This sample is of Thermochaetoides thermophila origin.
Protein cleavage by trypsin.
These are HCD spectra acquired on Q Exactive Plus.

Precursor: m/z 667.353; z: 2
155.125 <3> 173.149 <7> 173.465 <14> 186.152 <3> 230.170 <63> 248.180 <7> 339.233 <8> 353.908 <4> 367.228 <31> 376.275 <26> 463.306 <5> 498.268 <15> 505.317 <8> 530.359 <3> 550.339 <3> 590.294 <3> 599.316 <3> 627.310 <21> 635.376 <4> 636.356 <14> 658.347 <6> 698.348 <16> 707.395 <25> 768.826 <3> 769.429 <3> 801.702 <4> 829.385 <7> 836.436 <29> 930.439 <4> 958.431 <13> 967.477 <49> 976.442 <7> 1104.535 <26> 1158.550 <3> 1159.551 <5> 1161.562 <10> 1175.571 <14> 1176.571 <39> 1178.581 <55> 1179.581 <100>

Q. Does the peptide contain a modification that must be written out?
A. Yes. Reportable: a TMT 6/10/11-plex tag on the N-terminus and a TMT 6/10/11-plex tag on K7.

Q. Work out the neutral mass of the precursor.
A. 1332.691 Da, the result of (m/z minus 1.00728) times 2.

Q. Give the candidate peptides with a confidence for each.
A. (tmt)-HMEAMEK(tmt) (99%)

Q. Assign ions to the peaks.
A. 230.170 (cleaved tag) | 967.477 (y6) | 367.228 (b1) | 836.436 (y5) | 376.275 (y1) | 707.395 (y4) | 627.310 (b3) | 698.348 (b4) | 498.268 (b2) | 636.356 (y3) | 958.431 (b6) | 505.317 (y2) | 339.233 (a1) | 829.385 (b5) | 658.347 (precursor-H2O 2+) | 930.439 (a6) | 599.316 (a3)

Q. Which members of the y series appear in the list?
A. y1, y2, y3, y4, y5 and y6.